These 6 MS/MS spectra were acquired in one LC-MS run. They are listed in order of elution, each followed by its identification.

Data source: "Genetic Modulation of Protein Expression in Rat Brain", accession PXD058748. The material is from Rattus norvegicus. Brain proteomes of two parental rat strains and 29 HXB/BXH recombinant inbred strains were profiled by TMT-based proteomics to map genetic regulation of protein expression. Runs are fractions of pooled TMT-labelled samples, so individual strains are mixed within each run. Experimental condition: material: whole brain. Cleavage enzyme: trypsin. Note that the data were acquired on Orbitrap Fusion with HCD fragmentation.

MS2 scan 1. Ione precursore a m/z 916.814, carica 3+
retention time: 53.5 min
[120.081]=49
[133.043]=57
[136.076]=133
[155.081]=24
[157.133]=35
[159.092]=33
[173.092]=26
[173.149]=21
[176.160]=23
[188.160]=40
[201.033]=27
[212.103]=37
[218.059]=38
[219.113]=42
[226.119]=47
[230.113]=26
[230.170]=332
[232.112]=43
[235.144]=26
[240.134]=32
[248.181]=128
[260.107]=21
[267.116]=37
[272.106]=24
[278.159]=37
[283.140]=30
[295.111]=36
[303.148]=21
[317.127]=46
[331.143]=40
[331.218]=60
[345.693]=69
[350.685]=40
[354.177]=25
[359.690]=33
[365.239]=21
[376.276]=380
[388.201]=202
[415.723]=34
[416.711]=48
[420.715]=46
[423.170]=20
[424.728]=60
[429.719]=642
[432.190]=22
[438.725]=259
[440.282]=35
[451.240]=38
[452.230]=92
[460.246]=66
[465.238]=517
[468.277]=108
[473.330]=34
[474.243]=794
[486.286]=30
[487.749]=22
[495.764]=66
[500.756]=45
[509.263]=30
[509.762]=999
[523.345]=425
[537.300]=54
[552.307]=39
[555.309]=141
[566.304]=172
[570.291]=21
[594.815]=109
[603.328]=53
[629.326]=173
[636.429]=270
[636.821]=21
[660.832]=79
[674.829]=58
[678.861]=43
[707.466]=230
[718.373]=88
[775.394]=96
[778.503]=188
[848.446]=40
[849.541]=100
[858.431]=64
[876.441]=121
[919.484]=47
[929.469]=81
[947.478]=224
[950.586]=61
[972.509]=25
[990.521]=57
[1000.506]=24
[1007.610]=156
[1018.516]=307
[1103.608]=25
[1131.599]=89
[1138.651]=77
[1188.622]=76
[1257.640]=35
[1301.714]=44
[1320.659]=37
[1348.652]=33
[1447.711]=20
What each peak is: {"y1 +K[TMT6plex]": 376.276, "y2 +F": 523.345, "y3 +L": 636.429, "y4 +A": 707.466, "y5 +A": 778.503, "y6 +A": 849.541, "y7 +T": 950.586, "y8 +G": 1007.610, "y9 +M": 1138.651, "y10 +Y": 1301.714, "b1 +[TMT6plex]-T": 331.218, "b2 +H": 468.277, "b3 +S": 555.309, "b3++": 278.159, "b4 +Y": 718.373, "b4++": 359.690, "b5 +G": 775.394, "b5++": 388.201, "b6 +T": 876.441, "b6++": 438.725, "b7 +A": 947.478, "b7++": 474.243, "b8 +A": 1018.516, "b8++": 509.762, "b9 +I": 1131.599, "b9++": 566.304, "b10 +G": 1188.622, "b10++": 594.815, "b11 +C[Carbamidomethyl]": 1348.652, "b11++": 674.829, "b12 +V": 1447.711, "b3-H2O": 537.300, "b4-H2O++": 350.685, "b6-H2O": 858.431, "b6-H2O++": 429.719, "b7-H2O": 929.469, "b7-H2O++": 465.238, "b8-H2O": 1000.506, "b8-H2O++": 500.756, "a2": 440.282, "a6": 848.446, "a7": 919.484, "a8": 990.521, "a9": 1103.608, "a11": 1320.659, "int(TA-H2O)": 155.081, "int(TA)": 173.092, "int(GTA-H2O)": 212.103, "int(GC[Carbamidomethyl])": 218.059, "int(GTA)": 230.113, "int(C[Carbamidomethyl]V-CO)": 232.112, "int(C[Carbamidomethyl]V)": 260.107, "int(YM-CO)": 267.116, "int(YM)": 295.111, "int(GC[Carbamidomethyl]V)": 317.127, "int(IGC[Carbamidomethyl])": 331.143, "int(C[Carbamidomethyl]VY)": 423.170, "imm. F": 120.081, "imm. C(cam)": 133.043, "imm. Y": 136.076, "cleaved tag": 230.170}
Assignment: [TMT6plex]-THSYGTAAIGC[Carbamidomethyl]VYMGTAAALFK[TMT6plex] (0.99)
Theoretical neutral mass: 2747.4181 Da
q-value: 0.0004
Source protein: NADH dehydrogenase [ubiquinone] 1 alpha subcomplex subunit 11 (Ndufa11, Q80W89)

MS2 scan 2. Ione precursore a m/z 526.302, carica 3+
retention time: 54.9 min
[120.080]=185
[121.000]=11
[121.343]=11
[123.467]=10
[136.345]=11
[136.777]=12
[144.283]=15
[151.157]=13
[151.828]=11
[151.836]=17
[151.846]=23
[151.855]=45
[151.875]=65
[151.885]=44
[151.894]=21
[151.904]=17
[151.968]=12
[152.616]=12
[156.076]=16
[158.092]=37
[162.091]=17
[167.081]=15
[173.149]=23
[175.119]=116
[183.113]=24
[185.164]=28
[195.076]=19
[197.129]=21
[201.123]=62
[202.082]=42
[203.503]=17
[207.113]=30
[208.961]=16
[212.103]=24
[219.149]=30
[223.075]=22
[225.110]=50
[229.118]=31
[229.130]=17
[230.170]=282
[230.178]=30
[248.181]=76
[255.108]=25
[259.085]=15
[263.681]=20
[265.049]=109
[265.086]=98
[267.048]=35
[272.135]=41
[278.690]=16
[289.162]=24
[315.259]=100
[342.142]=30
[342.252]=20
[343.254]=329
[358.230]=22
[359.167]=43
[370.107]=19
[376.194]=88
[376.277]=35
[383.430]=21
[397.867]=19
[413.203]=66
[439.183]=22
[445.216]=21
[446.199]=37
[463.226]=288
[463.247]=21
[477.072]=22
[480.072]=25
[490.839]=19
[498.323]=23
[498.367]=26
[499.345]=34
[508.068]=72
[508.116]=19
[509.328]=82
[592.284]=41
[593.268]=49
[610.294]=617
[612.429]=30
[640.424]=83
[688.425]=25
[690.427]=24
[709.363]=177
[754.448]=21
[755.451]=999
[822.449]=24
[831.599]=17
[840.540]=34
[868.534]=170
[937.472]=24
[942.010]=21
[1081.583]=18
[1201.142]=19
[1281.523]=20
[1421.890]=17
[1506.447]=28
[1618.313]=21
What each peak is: {"y1 +R": 175.119, "y2 +N": 289.162, "y3 +S": 376.194, "y4 +S": 463.226, "y5 +F": 610.294, "y6 +V": 709.363, "y7 +L": 822.449, "y8 +D": 937.472, "b1 +[TMT6plex]-L": 343.254, "b4 +PSL": 640.424, "b5 +D": 755.451, "b6 +L": 868.534, "y1-NH3": 158.092, "y2-NH3": 272.135, "y3-NH3": 359.167, "y4-H2O": 445.216, "y4-NH3": 446.199, "y5-H2O": 592.284, "y5-NH3": 593.268, "b3-H2O": 509.328, "a1": 315.259, "a3": 499.345, "a4": 612.429, "a6": 840.540, "int(SL-H2O)": 183.113, "int(SL)": 201.123, "int(SN)": 202.082, "int(LD)": 229.118, "int(PSLD)": 413.203, "imm. F": 120.080, "cleaved tag": 230.170}
Assignment: [TMT6plex]-LPSLDLVFSSNR (0.99)
Theoretical neutral mass: 1575.8823 Da
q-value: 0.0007

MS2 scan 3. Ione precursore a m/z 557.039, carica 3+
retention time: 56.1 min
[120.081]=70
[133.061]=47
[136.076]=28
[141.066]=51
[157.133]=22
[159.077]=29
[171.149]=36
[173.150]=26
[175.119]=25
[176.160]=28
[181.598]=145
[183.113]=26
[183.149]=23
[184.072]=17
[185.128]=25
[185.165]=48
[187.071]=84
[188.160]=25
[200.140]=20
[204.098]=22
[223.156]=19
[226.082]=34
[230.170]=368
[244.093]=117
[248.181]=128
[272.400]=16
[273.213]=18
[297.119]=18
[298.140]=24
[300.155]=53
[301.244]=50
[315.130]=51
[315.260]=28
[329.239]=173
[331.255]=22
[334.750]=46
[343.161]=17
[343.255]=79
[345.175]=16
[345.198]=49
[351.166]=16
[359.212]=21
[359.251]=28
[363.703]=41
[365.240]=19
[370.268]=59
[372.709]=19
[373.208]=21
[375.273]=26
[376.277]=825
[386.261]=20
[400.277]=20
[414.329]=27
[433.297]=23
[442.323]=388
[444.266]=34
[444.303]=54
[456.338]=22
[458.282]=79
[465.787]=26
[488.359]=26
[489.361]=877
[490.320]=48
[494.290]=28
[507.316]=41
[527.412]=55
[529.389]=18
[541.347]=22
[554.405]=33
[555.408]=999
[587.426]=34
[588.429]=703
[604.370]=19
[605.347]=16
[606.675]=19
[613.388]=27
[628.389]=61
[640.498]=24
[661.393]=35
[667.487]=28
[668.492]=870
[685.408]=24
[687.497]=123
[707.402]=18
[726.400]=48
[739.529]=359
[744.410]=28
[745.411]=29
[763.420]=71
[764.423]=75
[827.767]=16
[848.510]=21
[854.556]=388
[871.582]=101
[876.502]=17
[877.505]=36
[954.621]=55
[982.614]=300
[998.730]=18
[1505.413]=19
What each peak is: {"y1 +K[TMT6plex]": 376.277, "y2 +I": 489.361, "y3 +V": 588.429, "y4 +V": 687.497, "b1 +[TMT6plex]-V": 329.239, "b2 +L": 442.323, "b3 +L": 555.408, "b4 +L": 668.492, "b5 +A": 739.529, "b6 +D": 854.556, "b7 +Q": 982.614, "y1-NH3": 359.251, "a1": 301.244, "a2": 414.329, "a3": 527.412, "a4": 640.498, "a7": 954.621, "int(LA-CO)": 157.133, "int(AD-CO)": 159.077, "int(LA)": 185.128, "int(AD)": 187.071, "int(DQ)": 244.093, "int(LAD)": 300.155, "int(ADQ)": 315.130, "int(DQV)": 343.161, "cleaved tag": 230.170}
Assignment: [TMT6plex]-VLLLADQVVIK[TMT6plex] (0.99)
Theoretical neutral mass: 1668.0955 Da
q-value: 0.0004
Source protein: Alpha-catulin (Ctnnal1, D4A739)

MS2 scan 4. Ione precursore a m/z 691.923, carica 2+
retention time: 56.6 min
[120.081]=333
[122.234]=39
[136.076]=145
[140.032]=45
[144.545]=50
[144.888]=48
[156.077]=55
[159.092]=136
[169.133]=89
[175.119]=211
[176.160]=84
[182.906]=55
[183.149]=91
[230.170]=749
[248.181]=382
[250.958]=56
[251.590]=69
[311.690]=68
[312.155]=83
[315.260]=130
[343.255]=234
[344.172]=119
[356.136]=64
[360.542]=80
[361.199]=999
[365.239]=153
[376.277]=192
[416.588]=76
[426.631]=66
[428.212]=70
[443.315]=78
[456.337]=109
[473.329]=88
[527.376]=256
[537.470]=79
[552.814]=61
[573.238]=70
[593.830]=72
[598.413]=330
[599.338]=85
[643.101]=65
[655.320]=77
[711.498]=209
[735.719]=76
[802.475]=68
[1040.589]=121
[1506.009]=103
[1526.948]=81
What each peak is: {"y1 +R": 175.119, "y2 +W": 361.199, "y9": 1040.589, "b1 +[TMT6plex]-I": 343.255, "b2 +L": 456.337, "b3 +A": 527.376, "b4 +A": 598.413, "b5 +L": 711.498, "y2-NH3": 344.172, "y5-NH3": 655.320, "a1": 315.260, "int(PVD)": 312.155, "imm. W": 159.092, "cleaved tag": 230.170}
Assignment: [TMT6plex]-ILAALPVDWR (0.99)
Theoretical neutral mass: 1381.8285 Da
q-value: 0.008
Source protein: Solute carrier family 29 member 4 (Slc29a4, F1M2Y4)

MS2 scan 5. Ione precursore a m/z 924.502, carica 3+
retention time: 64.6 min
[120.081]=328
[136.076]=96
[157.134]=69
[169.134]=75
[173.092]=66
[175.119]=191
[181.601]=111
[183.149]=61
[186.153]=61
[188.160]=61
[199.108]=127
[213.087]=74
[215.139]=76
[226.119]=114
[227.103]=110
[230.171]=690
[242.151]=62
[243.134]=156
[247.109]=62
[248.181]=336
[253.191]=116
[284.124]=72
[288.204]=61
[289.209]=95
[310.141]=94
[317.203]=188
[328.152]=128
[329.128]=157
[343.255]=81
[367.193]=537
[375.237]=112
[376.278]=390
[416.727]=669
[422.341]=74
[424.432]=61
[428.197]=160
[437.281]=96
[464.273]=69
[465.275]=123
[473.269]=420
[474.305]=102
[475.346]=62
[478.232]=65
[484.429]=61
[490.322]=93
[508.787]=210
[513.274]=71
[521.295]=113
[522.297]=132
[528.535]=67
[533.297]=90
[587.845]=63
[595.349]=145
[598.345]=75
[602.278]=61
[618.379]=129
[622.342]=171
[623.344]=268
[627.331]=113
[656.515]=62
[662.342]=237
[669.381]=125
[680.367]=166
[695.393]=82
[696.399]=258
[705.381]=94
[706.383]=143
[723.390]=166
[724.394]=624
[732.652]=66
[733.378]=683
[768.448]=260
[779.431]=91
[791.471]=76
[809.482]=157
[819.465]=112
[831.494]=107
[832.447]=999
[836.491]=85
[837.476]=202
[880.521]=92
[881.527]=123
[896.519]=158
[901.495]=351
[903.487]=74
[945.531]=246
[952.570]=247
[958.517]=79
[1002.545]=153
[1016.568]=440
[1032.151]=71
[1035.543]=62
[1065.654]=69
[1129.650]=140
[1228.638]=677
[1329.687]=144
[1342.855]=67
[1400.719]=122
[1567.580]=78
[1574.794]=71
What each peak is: {"y1 +R": 175.119, "y2 +L": 288.204, "y3 +S": 375.237, "y4 +V": 474.305, "y8": 901.495, "y9 +T": 1002.545, "y11 +PE": 1228.638, "y12 +T": 1329.687, "y13 +A": 1400.719, "b3 +[TMT6plex]-M[Oxidation]GV": 533.297, "b4 +E": 662.342, "b5 +A": 733.378, "b6 +V": 832.447, "b7 +L": 945.531, "b8 +A": 1016.568, "b9 +L": 1129.650, "b4-CH4SO": 598.345, "b5-CH4SO": 669.381, "b6-CH4SO": 768.448, "b7-CH4SO": 881.527, "b8-CH4SO": 952.570, "b9-CH4SO": 1065.654, "a5": 705.381, "int(TPE-H2O)": 310.141, "int(TPE)": 328.152, "int(PAC[Carbamidomethyl])": 329.128, "int(PAC[Carbamidomethyl]V)": 428.197, "cleaved tag": 230.171}
Assignment: [TMT6plex]-M[Oxidation]GVEAVLALLEATPETPAC[Carbamidomethyl]VVSLR (0.99)
Theoretical neutral mass: 2770.4812 Da
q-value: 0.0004
Source protein: ATP-dependent 6-phosphofructokinase, platelet type (Pfkp, P47860)

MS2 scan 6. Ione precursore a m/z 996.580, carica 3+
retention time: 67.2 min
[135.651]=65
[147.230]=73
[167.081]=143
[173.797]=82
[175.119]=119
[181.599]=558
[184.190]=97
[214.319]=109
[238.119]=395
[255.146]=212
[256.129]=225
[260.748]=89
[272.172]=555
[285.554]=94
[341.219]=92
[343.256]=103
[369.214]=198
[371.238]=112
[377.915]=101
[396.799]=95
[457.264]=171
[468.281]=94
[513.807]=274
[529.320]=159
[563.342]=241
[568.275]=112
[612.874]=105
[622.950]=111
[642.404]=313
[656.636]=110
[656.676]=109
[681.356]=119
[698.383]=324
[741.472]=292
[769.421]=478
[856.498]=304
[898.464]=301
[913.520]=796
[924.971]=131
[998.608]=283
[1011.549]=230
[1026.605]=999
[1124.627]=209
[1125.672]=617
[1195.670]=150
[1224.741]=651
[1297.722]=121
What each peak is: {"y1 +R": 175.119, "y2 +P": 272.172, "y6": 698.383, "y7 +A": 769.421, "y8 +E": 898.464, "y9 +L": 1011.549, "y10 +I": 1124.627, "y11 +A": 1195.670, "b1 +[TMT6plex]-L": 343.256, "b3 +GE": 529.320, "b4 +L": 642.404, "b5 +V": 741.472, "b6 +D": 856.498, "b7 +G": 913.520, "b8 +L": 1026.605, "b9 +V": 1125.672, "b10 +V": 1224.741, "y2-NH3": 255.146, "y6-NH3": 681.356, "a8": 998.608, "int(PSA-H2O)": 238.119, "int(PSA)": 256.129, "int(PSAL)": 369.214, "int(PSALV)": 468.281}
Assignment: [TMT6plex]-LGELVDGLVVPSALVTAILEAPVTEPR (0.99)
Theoretical neutral mass: 2986.7157 Da
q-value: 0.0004
Source protein: Vacuolar protein sorting-associated protein 52 homolog (Vps52, O55166)